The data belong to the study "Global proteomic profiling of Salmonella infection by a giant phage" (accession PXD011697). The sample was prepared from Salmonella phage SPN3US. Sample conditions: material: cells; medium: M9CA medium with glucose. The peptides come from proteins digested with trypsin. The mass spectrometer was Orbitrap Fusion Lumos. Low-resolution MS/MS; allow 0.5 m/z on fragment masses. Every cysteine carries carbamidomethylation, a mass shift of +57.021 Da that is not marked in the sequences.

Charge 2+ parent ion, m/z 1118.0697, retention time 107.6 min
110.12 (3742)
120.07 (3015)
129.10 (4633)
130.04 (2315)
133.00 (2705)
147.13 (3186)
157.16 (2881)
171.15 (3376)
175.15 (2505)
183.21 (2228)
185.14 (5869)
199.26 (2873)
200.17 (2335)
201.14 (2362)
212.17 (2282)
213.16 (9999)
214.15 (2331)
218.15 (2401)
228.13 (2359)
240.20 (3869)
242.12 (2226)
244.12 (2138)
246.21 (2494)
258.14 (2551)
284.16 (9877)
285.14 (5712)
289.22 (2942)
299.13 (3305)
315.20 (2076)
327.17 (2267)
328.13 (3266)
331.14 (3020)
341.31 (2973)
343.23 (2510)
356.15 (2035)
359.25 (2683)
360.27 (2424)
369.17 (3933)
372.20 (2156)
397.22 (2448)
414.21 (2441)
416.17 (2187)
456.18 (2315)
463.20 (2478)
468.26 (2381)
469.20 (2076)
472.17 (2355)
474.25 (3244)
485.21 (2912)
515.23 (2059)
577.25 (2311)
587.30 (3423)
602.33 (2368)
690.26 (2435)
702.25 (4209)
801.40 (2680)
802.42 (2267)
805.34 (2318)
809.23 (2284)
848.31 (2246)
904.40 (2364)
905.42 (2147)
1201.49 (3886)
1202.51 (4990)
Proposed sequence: LVAIGCFCIGTNQVDLNAAAK
Confidence: firm
Alternatives: none in contention
Modified residues: only the fixed ones; Chemical formula: C96H159N27O30S2; Precursor mass error: +2.7 ppm; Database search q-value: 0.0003; Neutral mass: 2234.125 Da; Residues the ladder does not order: L1-V2, G5-I9, G10-Q13, N17-A18
Peak assignments: 120.07 is F immonium, 129.10 is y1-H2O, 147.13 is y1, 185.14 is a2, 201.14 is y2-NH3, 213.16 is b2, 218.15 is y2, 284.16 is b3, 289.22 is y3, 397.22 is b4, 456.18 is y5-H2O, 474.25 is y5, 587.30 is y6, 702.25 is y7, 801.40 is y8, 1201.49 is y12